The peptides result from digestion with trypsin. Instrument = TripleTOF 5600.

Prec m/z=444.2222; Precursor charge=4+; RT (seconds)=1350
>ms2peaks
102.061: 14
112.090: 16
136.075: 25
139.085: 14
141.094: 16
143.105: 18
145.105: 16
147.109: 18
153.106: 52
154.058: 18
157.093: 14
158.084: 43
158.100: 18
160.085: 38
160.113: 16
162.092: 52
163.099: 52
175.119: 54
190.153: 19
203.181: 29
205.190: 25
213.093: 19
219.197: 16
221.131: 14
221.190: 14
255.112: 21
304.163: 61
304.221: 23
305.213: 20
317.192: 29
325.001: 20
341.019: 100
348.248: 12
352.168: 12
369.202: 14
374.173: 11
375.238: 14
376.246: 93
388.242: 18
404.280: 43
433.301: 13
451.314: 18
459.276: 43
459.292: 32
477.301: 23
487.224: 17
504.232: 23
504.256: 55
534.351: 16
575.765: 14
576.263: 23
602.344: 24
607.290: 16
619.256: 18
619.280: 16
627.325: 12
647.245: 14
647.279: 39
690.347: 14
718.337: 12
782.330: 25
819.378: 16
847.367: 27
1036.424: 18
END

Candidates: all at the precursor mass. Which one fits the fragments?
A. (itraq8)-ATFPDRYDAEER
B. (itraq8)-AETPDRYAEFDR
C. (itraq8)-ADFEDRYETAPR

Answer A: (itraq8)-ATFPDRYDAEER.

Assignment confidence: secure
Labelled peaks: 136.075 immonium Y; 175.119 y1; 304.163 y2; 305.213 tag ion; 348.248 a1; 376.246 b1; 459.292 b2-H2O; 477.301 b2; 504.232 y4; 575.765 y9++; 619.280 y5; 647.279 internal PDRYD; 782.330 y6; 1036.424 y8-NH3